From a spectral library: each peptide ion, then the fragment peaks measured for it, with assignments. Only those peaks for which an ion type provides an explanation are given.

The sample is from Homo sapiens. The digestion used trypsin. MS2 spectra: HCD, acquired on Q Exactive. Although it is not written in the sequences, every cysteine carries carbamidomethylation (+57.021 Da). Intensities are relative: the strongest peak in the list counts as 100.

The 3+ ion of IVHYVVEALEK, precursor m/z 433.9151
350.2181	100.0 <b3>
513.2811	96.0 <b4>
612.3490	93.7 <b5>
589.3182	86.5 <y5>
460.2758	76.6 <y4>
258.1446	68.6 <y2-H2O>
129.1021	61.6 <y1-H2O>
147.1126	59.7 <y1>
276.1551	56.5 <y2>
136.0755	50.5 <imm. Y>
110.0714	49.6 <imm. H>
400.1973	46.3 <VHY internal>
571.3076	43.5 <y5-H2O>
237.1344	43.5 <VH internal>
389.2388	42.1 <y3>
102.0552	40.2 <imm. E>
688.3859	35.0 <y6>
950.5179	32.1 <y8>
130.0862	30.9 <y1-NH3>
301.1292	30.8 <HY internal>
499.2656	28.5 <VHYV internal>
584.3542	23.9 <a5>
201.0868	20.2 <EA internal>
711.4175	19.7 <b6>
243.1338	17.2 <LE internal>
544.2918	16.0 <y9²⁺>
157.1333	15.7 <AL-CO internal>
185.1284	15.2 <AL internal>
185.1647	14.5 <a2>
314.1698	14.5 <EAL internal>
273.1345	13.7 <HY-CO internal>
300.1538	13.0 <VEA internal>
787.4550	12.4 <y7>
229.1181	12.3 <VE internal>
201.1231	12.2 <VE-CO internal>
209.1396	11.1 <VH-CO internal>
215.1390	10.7 <LE-CO internal>
296.1597	10.2 <EAL-H2O internal>
840.4608	8.0 <b7>
443.2126	7.4 <EALE internal>
593.8253	6.8 <y10²⁺>
332.2079	6.5 <b3-H2O>
173.0919	5.1 <EA-CO internal>
213.1595	4.0 <b2>
Posterior probability: 99%

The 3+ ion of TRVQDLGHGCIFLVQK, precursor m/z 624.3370
692.8415	100.0 <b12²⁺>
619.3080	66.8 <b11²⁺>
562.7656	54.7 <b10²⁺>
749.3837	50.0 <b13²⁺>
129.1021	43.3 <y1-H2O>
770.4142	42.6 <b7>
600.3089	40.6 <b5>
110.0714	40.1 <imm. H>
258.1445	30.2 <y2-NH3>
147.1126	27.0 <y1>
964.5279	20.8 <y8>
257.1606	20.2 <y2-H2O>
130.0862	18.7 <y1-NH3>
101.0712	15.4 <imm. Q>
275.1711	15.4 <y2>
120.0808	15.0 <imm. F>
798.9171	14.3 <b14²⁺>
482.7513	12.8 <b9²⁺>
618.6624	11.4 <precursor-NH3³⁺>
551.2966	11.1 <y9²⁺>
454.2395	10.7 <b8²⁺>
713.3921	10.4 <b6>
374.2396	10.2 <y3>
907.4813	9.7 <b8>
634.3919	7.5 <y5>
636.3492	6.8 <y11²⁺>
618.3317	5.7 <precursor-H2O³⁺>
228.1341	5.6 <VQ internal>
740.3794	5.4 <b13-H2O²⁺>
747.4739	4.7 <y6>
683.8356	4.6 <b12-H2O²⁺>
487.3231	4.5 <y4>
241.1292	4.4 <b2-NH3>
167.0930	3.9 <GH-CO internal>
261.1594	3.5 <IF internal>
807.4285	3.5 <y14²⁺>
579.8073	3.4 <y10²⁺>
195.0877	3.1 <GH internal>
485.2830	2.8 <b4>
947.5023	2.7 <y8-NH3>
Posterior probability: 99%

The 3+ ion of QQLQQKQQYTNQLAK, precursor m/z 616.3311
129.1021	100.0 <y1-H2O>
147.1127	64.1 <y1>
101.0713	63.7 <a1>
240.0979	49.3 <b2-NH3>
674.3827	48.9 <y6>
837.4448	44.1 <y7>
136.0756	39.0 <imm. Y>
610.3269	37.9 <precursor-H2O³⁺>
218.1498	34.8 <y2>
353.1812	34.2 <b3-NH3>
965.5043	27.1 <y8>
130.0861	25.9 <y1-NH3>
730.8818	24.7 <y12-NH3²⁺>
795.9335	23.1 <y13²⁺>
242.1490	22.8 <QL internal>
257.1239	22.1 <b2>
257.1603	20.9 <QK internal>
736.4036	18.8 <b6-H2O>
239.1129	18.0 <b2-H2O>
608.3089	17.7 <b5-H2O>
948.4714	17.4 <y8-NH3>
1076.5321	17.0 <y9-NH3>
1093.5543	16.9 <y9>
730.3817	16.7 <y12-H2O²⁺>
573.3324	14.5 <y5>
675.3616	13.8 <y11²⁺>
370.2071	13.5 <b3>
331.2323	13.3 <y3>
480.2541	12.2 <b4-H2O>
513.2751	10.9 <QQKQ internal>
865.4487	6.9 <b7-NH3>
993.5060	6.4 <b8-NH3>
344.1567	6.2 <TNQ internal>
432.7352	5.3 <b7-H2O²⁺>
666.8516	5.1 <y11-NH3²⁺>
787.4229	4.8 <y13-NH3²⁺>
666.3538	4.8 <y11-H2O²⁺>
496.7659	4.7 <b8-H2O²⁺>
754.4187	4.6 <b6>
243.1084	4.5 <NQ internal>
216.0972	4.5 <TN internal>
Posterior probability: 99%

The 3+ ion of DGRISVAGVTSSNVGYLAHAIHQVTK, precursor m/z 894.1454
1337.7334	100.0 <y12>
855.4669	97.8 <b9>
933.5248	96.2 <y8>
1004.5627	79.6 <y9>
796.4665	71.2 <y7>
1244.6207	65.9 <b13>
888.4696	65.9 <precursor-NH3³⁺>
136.0756	65.3 <imm. Y>
129.1022	64.9 <y1-H2O>
110.0714	63.1 <imm. H>
248.1603	62.7 <y2>
612.3453	57.0 <y5>
1117.6454	49.9 <y10>
978.4992	45.8 <b20²⁺>
756.4001	44.7 <b8>
1167.5997	42.0 <b23²⁺>
942.9806	41.9 <b19²⁺>
1035.0408	40.9 <b21²⁺>
1400.7146	40.9 <b15>
956.5132	39.2 <b10>
467.2666	38.1 <y8²⁺>
1103.5721	37.1 <b22²⁺>
725.4292	37.0 <y6>
1747.8943	35.2 <b18>
475.2869	33.6 <y4>
672.3483	33.5 <b14²⁺>
478.7617	32.0 <b10²⁺>
347.2289	31.9 <y3>
669.3696	31.1 <y12²⁺>
147.1127	30.0 <y1>
1130.5798	29.7 <b12>
888.1406	28.3 <precursor-H2O³⁺>
1217.1359	27.6 <b24²⁺>
700.8587	25.1 <b15²⁺>
502.7852	24.0 <y9²⁺>
628.3406	23.6 <b6>
991.5190	23.4 <y19²⁺>
613.8092	22.8 <b13-H2O²⁺>
699.3794	22.8 <b7>
1563.7770	22.3 <b16>
1112.5717	21.6 <b12-H2O>
513.2723	21.5 <b11-H2O²⁺>
1343.6956	21.0 <b14>
559.3275	20.2 <y10²⁺>
1280.7115	19.8 <y11>
640.8585	18.8 <y11²⁺>
1315.6991	17.6 <a14>
130.0861	16.7 <y1-NH3>
1043.5420	16.4 <b11>
101.0711	16.2 <imm. Q>
692.3467	16.2 <b15-NH3²⁺>
718.9034	15.6 <y13²⁺>
428.2375	15.5 <b9²⁺>
1676.8552	14.4 <b17>
469.7557	13.9 <b10-H2O²⁺>
230.1500	13.8 <y2-H2O>
827.4758	13.4 <a9>
329.1562	13.2 <b3>
913.4772	12.7 <y17²⁺>
1027.0381	12.1 <y20²⁺>
458.2617	11.1 <y4-NH3>
782.8914	10.9 <b16²⁺ iso1>
622.8141	10.8 <b13²⁺>
209.1029	10.4 <AH internal>
782.3874	10.2 <b16²⁺>
1550.8396	10.1 <y14>
691.8528	9.9 <b15-H2O²⁺>
266.1243	9.9 <HQ internal>
201.1232	9.7 <IS internal>
773.3870	9.5 <b16-H2O²⁺>
Posterior probability: 99%

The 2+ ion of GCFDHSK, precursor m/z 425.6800
110.0714	100.0 <imm. H>
633.2983	76.4 <y5>
129.1022	48.4 <y1-H2O>
371.2028	32.2 <y3>
218.0589	31.9 <b2>
190.0639	25.9 <a2>
120.0807	14.5 <imm. F>
343.6173	14.1 <b6-H2O²⁺>
486.2296	14.1 <y4>
147.1126	13.1 <y1>
400.1584	11.4 <FDH internal>
225.0977	11.4 <HS internal>
397.1680	11.0 <y6²⁺>
234.1445	10.0 <y2>
388.6527	8.7 <y6-NH3²⁺>
130.0862	7.1 <y1-NH3>
Posterior probability: 99%